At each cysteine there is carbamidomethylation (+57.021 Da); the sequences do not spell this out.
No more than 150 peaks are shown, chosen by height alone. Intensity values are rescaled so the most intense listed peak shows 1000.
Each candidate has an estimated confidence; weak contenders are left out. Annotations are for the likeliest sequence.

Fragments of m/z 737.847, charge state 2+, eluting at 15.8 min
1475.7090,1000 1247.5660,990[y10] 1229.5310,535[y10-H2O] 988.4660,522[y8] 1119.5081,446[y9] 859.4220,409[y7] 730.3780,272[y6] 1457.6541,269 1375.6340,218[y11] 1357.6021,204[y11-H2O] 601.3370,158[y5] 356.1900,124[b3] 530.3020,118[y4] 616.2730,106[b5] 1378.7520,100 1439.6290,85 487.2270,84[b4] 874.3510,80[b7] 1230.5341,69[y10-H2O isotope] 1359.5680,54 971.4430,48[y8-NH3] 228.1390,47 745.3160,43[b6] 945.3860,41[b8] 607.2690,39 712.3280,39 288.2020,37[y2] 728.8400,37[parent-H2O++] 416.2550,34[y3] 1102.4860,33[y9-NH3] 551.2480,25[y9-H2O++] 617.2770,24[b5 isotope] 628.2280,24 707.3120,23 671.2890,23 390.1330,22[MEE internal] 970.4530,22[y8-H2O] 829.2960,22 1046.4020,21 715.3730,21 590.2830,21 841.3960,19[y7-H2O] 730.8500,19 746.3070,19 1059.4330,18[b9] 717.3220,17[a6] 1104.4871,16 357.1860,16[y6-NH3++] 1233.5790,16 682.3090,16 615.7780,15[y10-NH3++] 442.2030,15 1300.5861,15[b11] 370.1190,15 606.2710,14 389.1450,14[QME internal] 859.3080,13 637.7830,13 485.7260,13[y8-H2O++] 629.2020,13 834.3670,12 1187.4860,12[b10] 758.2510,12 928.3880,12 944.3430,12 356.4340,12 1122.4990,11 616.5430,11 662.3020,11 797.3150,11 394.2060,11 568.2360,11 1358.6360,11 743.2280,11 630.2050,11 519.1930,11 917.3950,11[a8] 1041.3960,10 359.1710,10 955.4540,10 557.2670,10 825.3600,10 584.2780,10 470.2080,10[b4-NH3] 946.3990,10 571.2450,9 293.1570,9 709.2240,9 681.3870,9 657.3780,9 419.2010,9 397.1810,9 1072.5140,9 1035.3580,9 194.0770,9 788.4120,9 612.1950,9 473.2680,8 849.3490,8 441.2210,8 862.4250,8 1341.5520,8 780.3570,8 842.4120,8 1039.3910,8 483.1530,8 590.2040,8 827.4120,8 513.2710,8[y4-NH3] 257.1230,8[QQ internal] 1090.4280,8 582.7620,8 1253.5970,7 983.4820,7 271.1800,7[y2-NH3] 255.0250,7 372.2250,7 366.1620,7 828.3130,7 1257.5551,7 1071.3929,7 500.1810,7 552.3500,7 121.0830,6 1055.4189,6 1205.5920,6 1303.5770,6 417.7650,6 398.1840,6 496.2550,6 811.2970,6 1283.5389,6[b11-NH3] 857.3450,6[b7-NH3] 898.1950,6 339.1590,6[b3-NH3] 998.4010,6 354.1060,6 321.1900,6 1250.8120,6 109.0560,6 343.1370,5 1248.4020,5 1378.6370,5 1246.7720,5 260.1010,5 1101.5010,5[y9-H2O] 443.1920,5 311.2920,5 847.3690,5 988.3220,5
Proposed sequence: VQQMEEEANQLR, probability 99%
Bonds covered: 11 of 11 | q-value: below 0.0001 | Protein: RRM domain-containing protein (PDIGIT_LOCUS11520, A0A9W4XXS4) | Protein positions: 36-47 | Order taken from the database: none

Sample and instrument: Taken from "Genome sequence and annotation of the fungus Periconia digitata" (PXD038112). Source organism: Periconia digitata. Experimental condition: strain: Y3 (CNCM I-4278); material: mycelium. Proteins were digested with trypsin. Recorded on timsTOF Pro.